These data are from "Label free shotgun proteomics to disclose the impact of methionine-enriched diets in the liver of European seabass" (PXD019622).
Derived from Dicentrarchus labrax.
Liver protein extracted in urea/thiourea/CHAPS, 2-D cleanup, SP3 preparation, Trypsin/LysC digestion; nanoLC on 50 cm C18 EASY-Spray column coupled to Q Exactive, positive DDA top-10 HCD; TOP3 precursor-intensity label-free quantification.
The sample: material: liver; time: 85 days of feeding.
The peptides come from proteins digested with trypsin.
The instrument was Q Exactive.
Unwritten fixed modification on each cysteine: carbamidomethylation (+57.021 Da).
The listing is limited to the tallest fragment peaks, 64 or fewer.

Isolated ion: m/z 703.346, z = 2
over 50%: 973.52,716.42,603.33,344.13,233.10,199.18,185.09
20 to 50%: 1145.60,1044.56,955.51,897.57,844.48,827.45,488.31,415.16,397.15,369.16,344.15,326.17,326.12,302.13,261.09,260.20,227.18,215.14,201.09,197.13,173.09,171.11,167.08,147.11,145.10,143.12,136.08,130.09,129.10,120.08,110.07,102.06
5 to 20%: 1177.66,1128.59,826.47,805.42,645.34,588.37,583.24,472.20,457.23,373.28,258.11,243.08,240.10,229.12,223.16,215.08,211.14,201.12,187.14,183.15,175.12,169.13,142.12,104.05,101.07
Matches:
#1 EMTAEQLDDILK	very strong, 99%
Mods: none
Calculated mass: 1404.6806 Da
Bond coverage: 10 of 11
Protein: Sodium/potassium-transporting ATPase subunit alpha (A0A0H4U807)
Organism: Dicentrarchus labrax
Observed mass: 1404.677 Da
Labelled peaks: a2 (233.10), b3-H2O (344.13), internal IL-CO (199.18), y6 (716.42), y8 (973.52), y5 (603.33), y7 (844.48), y1 (147.11), internal TA (173.09), y9 (1044.56), y2 (260.20), b2 (261.09), y7-NH3 (827.45), y10 (1145.60), y1-H2O (129.10), y4 (488.31), y1-NH3 (130.09), internal TA-CO (145.10), a1 (102.06), b4-H2O (415.16), internal IL (227.18), internal LDD (344.15), internal AE (201.09), y8-H2O (955.51), internal TAE (302.13), b2-H2O (243.08), y3 (373.28), internal EQ-H2O (240.10), internal LD-CO (201.12), y7-H2O (826.47), imm. M (104.05), imm. Q (101.07), internal LDDI (457.23), internal EQ (258.11), internal QLDD (472.20), internal LD (229.12)